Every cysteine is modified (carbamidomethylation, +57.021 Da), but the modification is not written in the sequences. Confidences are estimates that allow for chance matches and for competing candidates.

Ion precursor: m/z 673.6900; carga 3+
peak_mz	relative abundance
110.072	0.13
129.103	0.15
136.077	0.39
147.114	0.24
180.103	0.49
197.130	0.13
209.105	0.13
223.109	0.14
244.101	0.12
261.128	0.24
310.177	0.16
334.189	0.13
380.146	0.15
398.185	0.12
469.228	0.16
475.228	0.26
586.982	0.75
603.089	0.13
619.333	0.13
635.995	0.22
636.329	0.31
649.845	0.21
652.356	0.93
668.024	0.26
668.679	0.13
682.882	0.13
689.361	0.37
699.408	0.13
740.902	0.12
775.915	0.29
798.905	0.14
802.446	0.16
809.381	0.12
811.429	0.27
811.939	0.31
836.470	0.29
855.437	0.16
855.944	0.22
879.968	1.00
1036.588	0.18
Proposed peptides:
- LM(ox)HAADVTQTVHYLLYK (very strong)
Mods: oxidation on M2
Molecular formula: C92H143N23O26S
Monoisotopic mass: 2018.0295 Da
Measured neutral mass: 2018.048 Da
Residues whose order the peaks leave open: A5-D6, V7-Q9, T10-V11, Y13-L14
Assignments: 879.968 [y15++] | 652.356 [p-CH4SO+++] | 586.982 [y15+++] | 136.077 [imm. Y] | 636.329 [y16+++ isotope] | 836.470 [y6] | 775.915 [y13++] | 811.429 [y14++] | 147.114 [y1] | 261.128 [b2] | 635.995 [y16+++] | 855.944 [b15++ isotope] | 1036.588 [y8] | 310.177 [y2] | 469.228 [b4] | 855.437 [b15++] | 129.103 [y1-H2O] | 798.905 [b14++] | 682.882 [y11++] | 197.130 [b2-CH4SO] | 699.408 [y5] | 110.072 [imm. H] | 334.189 [b3-CH4SO] | 398.185 [b3]

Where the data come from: Sample species: Homo sapiens. Which fragmentation method? HCD.